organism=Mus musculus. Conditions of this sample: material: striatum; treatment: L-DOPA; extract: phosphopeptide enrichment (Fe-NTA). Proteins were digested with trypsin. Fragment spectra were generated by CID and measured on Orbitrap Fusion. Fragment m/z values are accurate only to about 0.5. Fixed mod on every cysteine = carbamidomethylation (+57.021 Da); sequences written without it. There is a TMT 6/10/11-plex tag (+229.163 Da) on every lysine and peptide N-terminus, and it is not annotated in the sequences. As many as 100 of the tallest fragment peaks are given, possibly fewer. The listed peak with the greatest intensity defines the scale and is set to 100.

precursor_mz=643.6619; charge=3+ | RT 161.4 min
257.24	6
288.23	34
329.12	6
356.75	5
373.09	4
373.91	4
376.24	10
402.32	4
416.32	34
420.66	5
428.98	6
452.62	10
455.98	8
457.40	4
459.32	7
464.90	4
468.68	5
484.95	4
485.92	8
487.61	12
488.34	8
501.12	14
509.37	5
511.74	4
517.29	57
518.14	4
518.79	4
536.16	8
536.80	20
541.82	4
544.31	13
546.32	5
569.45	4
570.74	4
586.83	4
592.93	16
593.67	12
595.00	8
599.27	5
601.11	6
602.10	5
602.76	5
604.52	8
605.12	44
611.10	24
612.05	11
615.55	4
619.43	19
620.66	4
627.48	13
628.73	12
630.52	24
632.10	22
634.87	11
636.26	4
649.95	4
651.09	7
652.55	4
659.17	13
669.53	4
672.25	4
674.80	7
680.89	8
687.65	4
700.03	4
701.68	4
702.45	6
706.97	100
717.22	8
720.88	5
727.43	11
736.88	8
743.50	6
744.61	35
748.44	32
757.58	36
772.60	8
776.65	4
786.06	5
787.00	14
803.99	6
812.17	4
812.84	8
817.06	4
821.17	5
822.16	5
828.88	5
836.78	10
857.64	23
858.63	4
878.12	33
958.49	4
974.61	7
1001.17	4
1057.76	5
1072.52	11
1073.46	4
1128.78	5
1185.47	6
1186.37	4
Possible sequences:
1) VTS(+79.97)GSMEALNLTQLR, 45%
2) VT(+79.97)SGSMEALNLTQLR, 40%
3) VTSGS(+79.97)MEALNLTQLR, 10%
Precursor neutral mass: 1927.964 Da
Ion assignments (first sequence):
ion	m/z
y2	288.23
a2	402.32
y3	416.32
b7-H3PO4 2+	452.62
y8 2+	464.90
b7 2+	501.12
y4	517.29
y4 isotope	518.14
b8 2+	536.80
b9-H3PO4 2+	544.31
b9 2+	593.67
y10 2+	595.00
parent-H3PO4 3+	611.10
y5	630.52
b11 2+	706.97
y6-NH3	727.43
y6	744.61
b12-H2O 2+	748.44
b12 2+	757.58
b13-H3PO4 2+	772.60
y7	857.64
y7 isotope	858.63
b14 2+	878.12
b8-H3PO4	974.61
y9	1057.76
b8	1072.52
b8 isotope	1073.46
b9	1185.47
b9 isotope	1186.37